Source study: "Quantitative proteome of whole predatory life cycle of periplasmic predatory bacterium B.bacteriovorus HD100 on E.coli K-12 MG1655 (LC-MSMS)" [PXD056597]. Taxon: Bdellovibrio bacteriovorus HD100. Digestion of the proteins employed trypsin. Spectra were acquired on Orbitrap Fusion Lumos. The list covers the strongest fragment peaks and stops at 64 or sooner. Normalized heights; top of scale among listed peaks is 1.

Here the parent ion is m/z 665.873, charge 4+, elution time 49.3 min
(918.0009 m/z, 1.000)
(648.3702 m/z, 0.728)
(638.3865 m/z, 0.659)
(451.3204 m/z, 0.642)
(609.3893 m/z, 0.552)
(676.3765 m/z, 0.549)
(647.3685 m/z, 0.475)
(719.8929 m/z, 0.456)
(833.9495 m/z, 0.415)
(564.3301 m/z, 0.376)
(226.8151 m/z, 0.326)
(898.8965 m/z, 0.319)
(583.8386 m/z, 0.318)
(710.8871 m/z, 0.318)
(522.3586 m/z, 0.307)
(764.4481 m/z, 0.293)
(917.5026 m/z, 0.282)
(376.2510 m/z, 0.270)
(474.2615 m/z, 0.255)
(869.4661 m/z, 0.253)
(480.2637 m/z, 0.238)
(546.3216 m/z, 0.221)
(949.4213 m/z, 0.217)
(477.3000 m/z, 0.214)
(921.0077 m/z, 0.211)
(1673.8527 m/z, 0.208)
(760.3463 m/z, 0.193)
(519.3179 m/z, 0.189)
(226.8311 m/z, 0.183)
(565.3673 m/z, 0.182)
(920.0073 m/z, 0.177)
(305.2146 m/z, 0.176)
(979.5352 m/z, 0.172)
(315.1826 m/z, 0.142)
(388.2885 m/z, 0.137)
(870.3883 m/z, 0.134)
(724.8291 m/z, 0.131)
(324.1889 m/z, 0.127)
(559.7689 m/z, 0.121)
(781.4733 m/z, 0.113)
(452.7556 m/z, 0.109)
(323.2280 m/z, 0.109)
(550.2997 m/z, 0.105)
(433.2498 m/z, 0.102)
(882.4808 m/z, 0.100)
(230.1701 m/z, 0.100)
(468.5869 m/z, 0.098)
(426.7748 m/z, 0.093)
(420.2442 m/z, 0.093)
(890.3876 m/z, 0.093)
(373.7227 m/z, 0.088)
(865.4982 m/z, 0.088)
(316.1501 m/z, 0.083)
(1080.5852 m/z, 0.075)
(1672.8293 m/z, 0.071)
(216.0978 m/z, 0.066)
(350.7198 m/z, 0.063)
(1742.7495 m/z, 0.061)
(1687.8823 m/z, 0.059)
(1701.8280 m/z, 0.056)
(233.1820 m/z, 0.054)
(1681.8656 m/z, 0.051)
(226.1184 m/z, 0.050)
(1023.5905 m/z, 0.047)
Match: [TMTpro]-K[TMTpro]DANEGQSIDAAATASAK[TMTpro] (high, 98%)
Calculated monoisotopic mass: 2659.4599 Da; Intensity explained: 34%; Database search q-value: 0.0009; Order not fixed by the main ion series: K1-D2, A3-N4, G6-Q7, I9-D10, T14-A15
Peaks accounted for: intact tag = 305.2146 | SID internal = 316.1501 | b(2)++ = 426.7748 | y(1)+ = 451.3204 | b(4)++ = 519.3179 | y(2)+ = 522.3586 | b(5)++ = 583.8386 | y(3)+ = 609.3893 | b(7)++ = 676.3765 | b(8)-H2O++ = 710.8871 | b(8)++ = 719.8929 | y(5)-NH3+ = 764.4481 | y(5)+ = 781.4733 | b(10)++ = 833.9495 | b(11)++ = 869.4661